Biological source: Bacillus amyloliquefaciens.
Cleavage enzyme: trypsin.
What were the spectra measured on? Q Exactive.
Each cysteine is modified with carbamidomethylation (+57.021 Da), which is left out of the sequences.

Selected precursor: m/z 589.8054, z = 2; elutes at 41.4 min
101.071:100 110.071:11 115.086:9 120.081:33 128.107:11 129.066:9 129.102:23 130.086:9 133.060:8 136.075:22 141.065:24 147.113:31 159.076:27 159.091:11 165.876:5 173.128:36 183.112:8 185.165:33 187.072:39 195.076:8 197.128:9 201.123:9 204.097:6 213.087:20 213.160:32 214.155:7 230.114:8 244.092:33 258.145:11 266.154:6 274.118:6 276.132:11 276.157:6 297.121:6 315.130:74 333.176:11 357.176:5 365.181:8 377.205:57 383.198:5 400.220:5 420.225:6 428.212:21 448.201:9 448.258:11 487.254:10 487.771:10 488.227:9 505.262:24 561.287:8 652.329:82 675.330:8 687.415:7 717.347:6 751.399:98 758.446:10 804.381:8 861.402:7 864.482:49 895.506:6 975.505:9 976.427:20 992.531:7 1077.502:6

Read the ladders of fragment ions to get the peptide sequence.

The precursor appears at m/z 589.8054 with charge 2+; its neutral mass is 1177.596 Da.

The y series is read from the C-terminus and starts from water plus a proton (19.018):
y1 147.113: +128.095 = K
y2 276.157: +129.044 = E
y3 377.205: +101.048 = T
y4 505.262: +128.057 = Q
y5 652.329: +147.067 = F
y6 751.399: +99.070 = V
y7 864.482: +113.083 = L/I
y8 992.531: +128.049 = Q
From the last y ion up to MH+: 186.07 = possibly W, or A + D, or E + G

The b-ion series, read from the N-terminus, with a start of 1.007 (one proton):
b? 187.072: +186.065 = possibly W, or A + D, or E + G
b? 315.130: +128.058 = Q
b? 428.212: +113.082 = L/I

Result: <186.065>QLVFQTEK, incomplete where a mass is shown. Read L as L or I.

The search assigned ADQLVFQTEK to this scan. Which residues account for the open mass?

186.065 Da is AD, whose residues add up to 186.064.
Its calculated mass is 1177.598 Da, and the precursor gives 1177.596.

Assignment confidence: 99%
Ion assignments: y1 at 147.113, y2 at 276.157, y3 at 377.205, y4 at 505.262, y5 at 652.329, y6 at 751.399, y7 at 864.482, y8 at 992.531, b2 at 187.072, b3 at 315.130, b4 at 428.212, y1-H2O at 129.102, y1-NH3 at 130.086, y2-H2O at 258.145, y4-H2O at 487.254, y8-NH3 at 975.505, y8-H2O++ at 487.771, b3-H2O at 297.121, a2 at 159.076, a4 at 400.220, internal LV-CO at 185.165, internal LV at 213.160, internal QT at 230.114, internal DQ at 244.092, internal FQ at 276.132, internal DQL at 357.176, Q immonium at 101.071, F immonium at 120.081